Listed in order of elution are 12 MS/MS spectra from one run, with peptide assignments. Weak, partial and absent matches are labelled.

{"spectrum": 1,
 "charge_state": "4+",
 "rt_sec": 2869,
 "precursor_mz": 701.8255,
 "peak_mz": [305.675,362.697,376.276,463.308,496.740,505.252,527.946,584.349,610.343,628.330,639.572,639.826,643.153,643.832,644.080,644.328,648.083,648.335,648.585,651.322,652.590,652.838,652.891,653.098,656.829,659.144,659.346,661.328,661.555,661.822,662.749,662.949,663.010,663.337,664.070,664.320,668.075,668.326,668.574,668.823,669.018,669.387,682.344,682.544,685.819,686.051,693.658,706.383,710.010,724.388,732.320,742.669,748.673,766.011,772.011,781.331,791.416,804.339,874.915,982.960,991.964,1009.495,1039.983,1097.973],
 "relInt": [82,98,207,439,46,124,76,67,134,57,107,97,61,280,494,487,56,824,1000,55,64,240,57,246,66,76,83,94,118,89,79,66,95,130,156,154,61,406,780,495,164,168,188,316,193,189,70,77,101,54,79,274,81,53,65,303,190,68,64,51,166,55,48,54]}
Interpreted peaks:
ion	m/z
y1 +K[+229.1629]	376.28
y2 +S	463.31
y3 +M[+15.9949]	610.34
y3^2	305.68
y4 +N	724.39
y4^2	362.70
b6^2	584.35
b8^2 +ED	706.38
b14^2	1097.97
b14^3	732.32
b15^3 +M[+15.9949]	781.33
b10-H3PO4^2	791.42
b11-H3PO4^2	874.92
b13-H3PO4^2	991.96
What it could be:
1. [+229.1629]-HEVNTK[+229.1629]EDS[+79.9663]TS[+79.9663]SFNM[+15.9949]SK[+229.1629] (45%)
2. [+229.1629]-HEVNTK[+229.1629]EDST[+79.9663]S[+79.9663]SFNM[+15.9949]SK[+229.1629] (20%)
3. [+229.1629]-HEVNTK[+229.1629]EDS[+79.9663]TSS[+79.9663]FNM[+15.9949]SK[+229.1629] (15%)
4. [+229.1629]-HEVNTK[+229.1629]EDST[+79.9663]SS[+79.9663]FNM[+15.9949]SK[+229.1629] (5%)

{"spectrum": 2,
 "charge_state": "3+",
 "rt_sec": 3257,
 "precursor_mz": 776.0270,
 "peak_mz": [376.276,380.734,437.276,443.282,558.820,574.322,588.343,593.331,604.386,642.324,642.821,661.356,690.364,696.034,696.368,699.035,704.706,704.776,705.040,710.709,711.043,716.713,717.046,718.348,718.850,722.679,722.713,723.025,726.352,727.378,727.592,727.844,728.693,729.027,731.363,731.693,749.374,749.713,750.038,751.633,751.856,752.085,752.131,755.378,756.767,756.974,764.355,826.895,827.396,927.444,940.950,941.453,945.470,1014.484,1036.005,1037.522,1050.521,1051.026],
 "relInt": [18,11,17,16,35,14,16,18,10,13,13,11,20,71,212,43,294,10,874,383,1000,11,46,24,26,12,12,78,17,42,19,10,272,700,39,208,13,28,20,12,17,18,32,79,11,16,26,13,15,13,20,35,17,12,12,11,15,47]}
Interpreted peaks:
ion	m/z
y1 +K[+229.1629]	376.28
y4^2 +NNR	380.73
y5^2 +I	437.28
y7^2 +NE	558.82
y8^2 +S[+79.9663]	642.32
b2 +[+229.1629]-NV	443.28
b3 +M	574.32
b4 +S	661.36
y8-H3PO4^2	593.33
b7-H3PO4	945.47
y8^2 iso1	642.82
What it could be:
1. [+229.1629]-NVMSNTS[+79.9663]S[+79.9663]NEINNRK[+229.1629] (55%)
2. [+229.1629]-NVMSNT[+79.9663]SS[+79.9663]NEINNRK[+229.1629] (20%)
3. [+229.1629]-NVMS[+79.9663]NTSS[+79.9663]NEINNRK[+229.1629] (15%)

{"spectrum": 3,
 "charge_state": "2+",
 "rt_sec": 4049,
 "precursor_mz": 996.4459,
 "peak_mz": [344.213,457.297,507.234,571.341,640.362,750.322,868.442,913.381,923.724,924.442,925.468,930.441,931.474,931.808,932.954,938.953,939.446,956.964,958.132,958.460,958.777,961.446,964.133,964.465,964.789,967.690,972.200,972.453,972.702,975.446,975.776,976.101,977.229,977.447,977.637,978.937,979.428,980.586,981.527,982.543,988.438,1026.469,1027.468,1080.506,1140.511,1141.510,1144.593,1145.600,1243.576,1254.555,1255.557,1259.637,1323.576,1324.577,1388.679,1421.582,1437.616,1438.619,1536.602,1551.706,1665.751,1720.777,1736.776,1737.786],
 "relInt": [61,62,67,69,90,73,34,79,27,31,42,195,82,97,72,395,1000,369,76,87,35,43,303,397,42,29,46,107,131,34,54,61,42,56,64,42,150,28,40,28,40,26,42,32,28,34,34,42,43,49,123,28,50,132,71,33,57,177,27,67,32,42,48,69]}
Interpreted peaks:
ion	m/z
y4	507.23
y6 +NE	750.32
y7 +Y	913.38
y8 +L	1026.47
y9 +N	1140.51
y10 +N	1254.56
b1 +[+229.1629]-N	344.21
b2 +I	457.30
b3 +N	571.34
y11-H3PO4	1323.58
y12-H3PO4	1437.62
b4-H3PO4	640.36
b6-H3PO4	868.44
b7-H3PO4	981.53
b8-H3PO4	1144.59
y9 iso1	1141.51
b8-H3PO4 iso1	1145.60
What it could be:
1. [+229.1629]-NINS[+79.9663]NNLYNENMSR (90%)

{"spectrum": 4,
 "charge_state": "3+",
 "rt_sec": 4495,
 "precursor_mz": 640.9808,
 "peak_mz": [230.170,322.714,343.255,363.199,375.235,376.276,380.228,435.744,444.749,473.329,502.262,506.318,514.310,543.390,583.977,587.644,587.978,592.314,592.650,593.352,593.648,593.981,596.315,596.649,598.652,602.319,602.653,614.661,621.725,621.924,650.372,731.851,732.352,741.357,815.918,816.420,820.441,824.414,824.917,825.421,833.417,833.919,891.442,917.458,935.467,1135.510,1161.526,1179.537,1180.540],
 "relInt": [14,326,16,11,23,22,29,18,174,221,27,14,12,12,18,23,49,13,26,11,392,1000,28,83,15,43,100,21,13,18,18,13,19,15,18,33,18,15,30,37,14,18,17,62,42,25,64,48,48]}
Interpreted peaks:
ion	m/z
y3 +SLR	375.24
y5^2 +LR	322.71
y6^2 +D	380.23
y7^2 +E	444.75
y8^2 +D	502.26
b1 +[+229.1629]-L	343.26
b2 +Y	506.32
b3 +S	593.35
b4 +G	650.37
y4-NH3	514.31
y7-H2O^2	435.74
b6-H3PO4	820.44
b7-H3PO4	935.47
b9-H3PO4	1179.54
b13-H3PO4^2	824.92
cleaved tag	230.17
b13-H3PO4^2 iso1	825.42
b9-H3PO4 iso1	1180.54
What it could be:
1. [+229.1629]-LYSGTS[+79.9663]DEDLRSLR (75%)
2. [+229.1629]-LYSGT[+79.9663]SDEDLRSLR (25%)

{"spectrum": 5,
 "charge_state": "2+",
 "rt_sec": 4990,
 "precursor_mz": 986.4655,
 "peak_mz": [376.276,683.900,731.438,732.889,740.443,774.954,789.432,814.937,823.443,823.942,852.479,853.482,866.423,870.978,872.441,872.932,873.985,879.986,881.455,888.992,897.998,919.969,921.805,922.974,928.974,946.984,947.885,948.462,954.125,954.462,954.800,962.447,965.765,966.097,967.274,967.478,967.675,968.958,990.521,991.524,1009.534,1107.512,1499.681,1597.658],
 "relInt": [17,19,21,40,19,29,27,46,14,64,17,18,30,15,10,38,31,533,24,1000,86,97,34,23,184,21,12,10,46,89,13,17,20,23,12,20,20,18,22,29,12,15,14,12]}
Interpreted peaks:
ion	m/z
y1 +K[+229.1629]	376.28
y5	852.48
y10^2	872.44
b5	866.42
y10-H3PO4^2	823.44
y5 iso1	853.48
What it could be:
1. [+42.0106]-ADS[+79.9663]IK[+229.1629]SS[+79.9663]NSFQK[+229.1629] (45%)
2. [+42.0106]-ADS[+79.9663]IK[+229.1629]S[+79.9663]SNSFQK[+229.1629] (35%)

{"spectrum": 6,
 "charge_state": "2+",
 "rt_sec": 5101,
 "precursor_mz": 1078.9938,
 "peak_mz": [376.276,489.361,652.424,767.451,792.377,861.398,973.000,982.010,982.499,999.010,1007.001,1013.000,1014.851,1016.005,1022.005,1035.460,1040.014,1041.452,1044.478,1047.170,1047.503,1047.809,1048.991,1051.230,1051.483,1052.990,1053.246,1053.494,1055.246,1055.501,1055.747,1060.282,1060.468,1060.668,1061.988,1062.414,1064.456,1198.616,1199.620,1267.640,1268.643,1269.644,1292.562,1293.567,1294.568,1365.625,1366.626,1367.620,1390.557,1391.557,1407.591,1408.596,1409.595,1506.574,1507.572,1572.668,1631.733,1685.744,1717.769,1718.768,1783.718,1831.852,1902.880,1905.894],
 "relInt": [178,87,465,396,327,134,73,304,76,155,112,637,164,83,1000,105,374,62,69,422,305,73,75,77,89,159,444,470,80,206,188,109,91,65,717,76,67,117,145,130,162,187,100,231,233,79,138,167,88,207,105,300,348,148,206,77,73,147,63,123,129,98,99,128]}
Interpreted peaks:
ion	m/z
y1 +K[+229.1629]	376.28
y2 +L	489.36
y3 +Y	652.42
y4 +D	767.45
y8	1198.62
y9 +S[+79.9663]	1365.63
b5	792.38
y9-H3PO4	1267.64
b6-H3PO4	861.40
b10-H3PO4	1292.56
b11-H3PO4	1407.59
y8 iso1	1199.62
y9-H3PO4 iso1	1268.64
y9-H3PO4 iso2	1269.64
What it could be:
1. [+229.1629]-LSSC[+57.0215]DS[+79.9663]STQDDYLK[+229.1629] (85%)

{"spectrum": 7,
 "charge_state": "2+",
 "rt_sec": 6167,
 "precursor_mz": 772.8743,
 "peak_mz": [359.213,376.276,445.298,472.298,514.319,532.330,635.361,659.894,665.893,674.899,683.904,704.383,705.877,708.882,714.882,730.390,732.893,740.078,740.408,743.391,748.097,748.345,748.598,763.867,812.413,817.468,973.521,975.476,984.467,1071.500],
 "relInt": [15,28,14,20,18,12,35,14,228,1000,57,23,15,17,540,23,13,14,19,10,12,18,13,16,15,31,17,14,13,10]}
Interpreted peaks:
ion	m/z
y1 +K[+229.1629]	376.28
y4 +LSS[+79.9663]	743.39
b1 +[+229.1629]-E	359.21
b2 +I	472.30
b3 +Y	635.36
y2-H3PO4	445.30
y3-H3PO4	532.33
y5-H3PO4	812.41
y6-H3PO4	975.48
b4-H3PO4	704.38
b5-H3PO4	817.47
b6-H2O	984.47
b7-H3PO4	1071.50
parent-H2O^2	763.87
What it could be:
1. [+229.1629]-EIYS[+79.9663]LSS[+79.9663]K[+229.1629] (50%)
2. [+229.1629]-EIYS[+79.9663]LS[+79.9663]SK[+229.1629] (40%)

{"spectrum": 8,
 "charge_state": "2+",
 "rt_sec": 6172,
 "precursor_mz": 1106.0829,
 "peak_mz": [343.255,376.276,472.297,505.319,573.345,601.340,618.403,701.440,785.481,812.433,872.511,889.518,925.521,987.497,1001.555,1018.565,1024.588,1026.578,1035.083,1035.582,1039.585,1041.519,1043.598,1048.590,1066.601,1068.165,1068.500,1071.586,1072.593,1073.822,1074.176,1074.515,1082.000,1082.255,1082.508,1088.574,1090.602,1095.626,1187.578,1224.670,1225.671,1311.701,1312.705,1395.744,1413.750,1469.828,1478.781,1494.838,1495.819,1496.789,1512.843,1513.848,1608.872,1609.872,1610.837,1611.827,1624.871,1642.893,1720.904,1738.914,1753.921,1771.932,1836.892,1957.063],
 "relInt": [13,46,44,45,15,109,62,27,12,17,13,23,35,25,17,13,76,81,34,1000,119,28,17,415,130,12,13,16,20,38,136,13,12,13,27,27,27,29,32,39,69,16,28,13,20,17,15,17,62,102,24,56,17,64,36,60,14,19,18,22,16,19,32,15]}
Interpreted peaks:
ion	m/z
y1 +K[+229.1629]	376.28
y2 +E	505.32
y3 +I	618.40
y6 +STT[+79.9663]	987.50
y8 +AE	1187.58
y12	1610.84
b1 +[+229.1629]-I	343.26
b2 +E	472.30
b3 +E	601.34
b5 +PN	812.43
b6 +L	925.52
b7 +V	1024.59
b8 +A	1095.63
b9 +E	1224.67
b10 +S	1311.70
y4-H3PO4	701.44
y6-H3PO4	889.52
y7-H3PO4	1018.57
y12-H3PO4	1512.84
b13-H3PO4	1608.87
a3	573.35
What it could be:
1. [+229.1629]-IEEPNLVAESTT[+79.9663]IEK[+229.1629] (75%)
2. [+229.1629]-IEEPNLVAEST[+79.9663]TIEK[+229.1629] (20%)

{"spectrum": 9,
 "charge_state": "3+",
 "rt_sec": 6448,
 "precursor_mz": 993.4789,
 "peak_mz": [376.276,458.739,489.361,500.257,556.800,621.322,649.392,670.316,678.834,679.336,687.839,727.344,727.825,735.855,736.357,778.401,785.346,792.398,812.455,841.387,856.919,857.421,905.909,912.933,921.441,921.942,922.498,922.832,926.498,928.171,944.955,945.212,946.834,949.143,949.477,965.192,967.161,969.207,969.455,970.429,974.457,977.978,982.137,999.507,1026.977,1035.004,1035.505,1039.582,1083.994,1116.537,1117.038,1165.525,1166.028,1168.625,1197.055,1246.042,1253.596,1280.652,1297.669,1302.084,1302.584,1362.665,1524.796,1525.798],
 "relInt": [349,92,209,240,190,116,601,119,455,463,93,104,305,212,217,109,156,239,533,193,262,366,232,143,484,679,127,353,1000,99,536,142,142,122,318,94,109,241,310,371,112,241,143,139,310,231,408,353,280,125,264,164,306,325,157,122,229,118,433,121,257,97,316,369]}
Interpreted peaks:
ion	m/z
y1 +K[+229.1629]	376.28
y2 +I	489.36
y3 +C[+57.0215]	649.39
y4 +Y	812.46
y5 +N	926.50
y6 +I	1039.58
y7 +E	1168.63
y8 +E	1297.67
y10 +NI	1524.80
b6^2	458.74
b9^2 +T[+79.9663]LE	670.32
b10^2 +D	727.83
b12^2 +NI	841.39
b13^2 +E	905.91
b14^2 +E	970.43
b15^2 +I	1026.98
b16^2 +N	1083.99
b17^2 +Y	1165.53
b19^2 +C[+57.0215]I	1302.08
y8-NH3	1280.65
b7-H3PO4	999.51
b7-H3PO4^2	500.26
b8-H3PO4^2	556.80
b9-H3PO4^2	621.32
b10-H3PO4^2	678.83
b11-H3PO4^2	735.86
b12-H3PO4^2	792.40
b13-H3PO4^2	856.92
b14-H3PO4^2	921.44
b15-H3PO4^2	977.98
b16-H3PO4^2	1035.00
b17-H3PO4^2	1116.54
b10-H3PO4^2 iso1	679.34
b11-H3PO4^2 iso1	736.36
b13-H3PO4^2 iso1	857.42
b14-H3PO4^2 iso1	921.94
b16-H3PO4^2 iso1	1035.51
b17-H3PO4^2 iso1	1117.04
b17^2 iso1	1166.03
b19^2 iso1	1302.58
y10 iso1	1525.80
What it could be:
1. [+229.1629]-ERQSGET[+79.9663]LEDNIEEINYC[+57.0215]IK[+229.1629] (90%)
2. [+229.1629]-ERQS[+79.9663]GETLEDNIEEINYC[+57.0215]IK[+229.1629] (10%)

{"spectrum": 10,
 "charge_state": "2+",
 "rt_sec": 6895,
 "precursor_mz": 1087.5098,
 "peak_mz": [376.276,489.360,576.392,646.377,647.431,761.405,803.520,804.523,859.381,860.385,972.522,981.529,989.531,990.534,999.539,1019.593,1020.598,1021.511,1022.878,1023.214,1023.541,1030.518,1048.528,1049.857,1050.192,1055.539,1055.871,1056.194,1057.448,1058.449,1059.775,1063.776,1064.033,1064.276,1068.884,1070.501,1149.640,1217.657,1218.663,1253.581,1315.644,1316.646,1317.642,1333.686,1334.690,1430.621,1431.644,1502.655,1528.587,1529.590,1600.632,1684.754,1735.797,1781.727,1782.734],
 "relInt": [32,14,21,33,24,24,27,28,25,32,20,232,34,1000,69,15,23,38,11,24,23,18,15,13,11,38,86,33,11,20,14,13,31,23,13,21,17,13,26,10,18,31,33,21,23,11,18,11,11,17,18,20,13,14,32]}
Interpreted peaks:
ion	m/z
y1 +K[+229.1629]	376.28
y2 +I	489.36
y3 +S	576.39
y4 +A	647.43
y6 +GV	803.52
y8 +SE	1019.59
y10 +S[+79.9663]E	1315.64
b5	859.38
y10-H3PO4	1217.66
b4-H3PO4	646.38
b5-H3PO4	761.41
b7-H3PO4	1057.45
What it could be:
1. [+229.1629]-IGYT[+79.9663]DS[+79.9663]ESEGVASIK[+229.1629] (90%)

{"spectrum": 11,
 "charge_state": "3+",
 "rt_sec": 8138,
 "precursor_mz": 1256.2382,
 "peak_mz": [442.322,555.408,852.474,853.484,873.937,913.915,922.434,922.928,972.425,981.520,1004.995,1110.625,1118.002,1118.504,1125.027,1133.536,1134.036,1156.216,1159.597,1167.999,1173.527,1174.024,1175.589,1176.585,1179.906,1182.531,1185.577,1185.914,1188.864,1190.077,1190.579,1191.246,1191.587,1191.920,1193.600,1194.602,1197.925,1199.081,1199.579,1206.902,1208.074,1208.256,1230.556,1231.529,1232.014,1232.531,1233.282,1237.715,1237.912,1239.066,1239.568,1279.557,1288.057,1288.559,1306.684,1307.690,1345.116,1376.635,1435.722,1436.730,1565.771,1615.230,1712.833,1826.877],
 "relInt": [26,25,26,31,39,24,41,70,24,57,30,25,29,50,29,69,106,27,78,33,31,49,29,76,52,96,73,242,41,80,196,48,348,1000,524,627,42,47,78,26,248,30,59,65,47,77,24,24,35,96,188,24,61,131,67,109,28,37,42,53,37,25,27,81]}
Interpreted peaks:
ion	m/z
y5	852.47
y6 +E	981.52
y8 +PD	1193.60
y9 +I	1306.68
y10 +E	1435.72
b2 +[+229.1629]-VI	442.32
b3 +L	555.41
y8-H2O	1175.59
y8-NH3	1176.59
b14-H3PO4^2	922.43
b14-H3PO4^2 iso1	922.93
y8 iso1	1194.60
y10 iso1	1436.73
What it could be:
1. [+229.1629]-VILS[+79.9663]ESNEHS[+79.9663]NNLDNFEEIPDEFNNTK[+229.1629] (40%)
2. [+229.1629]-VILSES[+79.9663]NEHS[+79.9663]NNLDNFEEIPDEFNNTK[+229.1629] (25%)
3. [+229.1629]-VILS[+79.9663]ES[+79.9663]NEHSNNLDNFEEIPDEFNNTK[+229.1629] (25%)

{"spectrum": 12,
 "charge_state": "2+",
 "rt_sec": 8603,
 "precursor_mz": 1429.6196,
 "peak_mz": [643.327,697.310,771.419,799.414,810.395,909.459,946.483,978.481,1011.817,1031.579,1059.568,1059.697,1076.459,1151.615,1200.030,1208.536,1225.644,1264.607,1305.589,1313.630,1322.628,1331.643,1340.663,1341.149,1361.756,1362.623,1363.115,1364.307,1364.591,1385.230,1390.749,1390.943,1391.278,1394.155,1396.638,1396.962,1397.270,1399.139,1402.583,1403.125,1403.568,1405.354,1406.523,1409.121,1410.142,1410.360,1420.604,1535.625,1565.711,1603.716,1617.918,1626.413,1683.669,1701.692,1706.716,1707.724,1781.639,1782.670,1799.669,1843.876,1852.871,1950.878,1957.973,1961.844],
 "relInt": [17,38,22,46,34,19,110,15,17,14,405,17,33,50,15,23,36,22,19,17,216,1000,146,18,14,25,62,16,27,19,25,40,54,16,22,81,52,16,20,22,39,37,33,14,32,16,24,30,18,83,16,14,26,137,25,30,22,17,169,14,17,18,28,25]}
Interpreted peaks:
ion	m/z
y5	697.31
y6 +I	810.40
y7 +V	909.46
y8 +S[+79.9663]	1076.46
y11 +NTE	1420.60
y12 +D	1535.63
y14 +PS[+79.9663]	1799.67
b4	643.33
b6 +GV	799.41
b7 +F	946.48
b8 +L	1059.57
y8-H3PO4	978.48
y11-H3PO4	1322.63
y11-H2O	1402.58
y11-NH3	1403.57
y14-H3PO4	1701.69
y16-H3PO4	1961.84
y21-H3PO4^2	1208.54
b10-H3PO4	1225.64
b11-H3PO4	1340.66
b16-H3PO4	1950.88
a6	771.42
a8	1031.58
What it could be:
1. [+229.1629]-DPNSGVFLPS[+79.9663]DNTES[+79.9663]VIYNMNR (98%)

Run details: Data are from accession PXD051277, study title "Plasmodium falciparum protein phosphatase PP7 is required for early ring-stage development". Sample origin: Plasmodium falciparum 3D7. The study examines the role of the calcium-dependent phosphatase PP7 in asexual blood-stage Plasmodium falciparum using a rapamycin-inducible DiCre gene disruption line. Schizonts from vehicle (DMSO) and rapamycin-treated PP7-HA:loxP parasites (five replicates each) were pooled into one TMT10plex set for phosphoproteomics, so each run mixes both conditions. Sample conditions: strain: 3D7 DiCre PP7-HA:loxP; material: schizonts (saponin-lysed parasite pellet); medium: RPMI 1640 with Albumax II in human erythrocytes; extract: SMOAC phosphopeptide enrichment, basic reversed-phase fractionation; tmt channels: vehicle (DMSO) vs rapamycin-induced PP7 disruption, 5 each; fraction: fraction 4. The peptides result from digestion with trypsin. MS instrument: Orbitrap Eclipse | fragmentation: CID.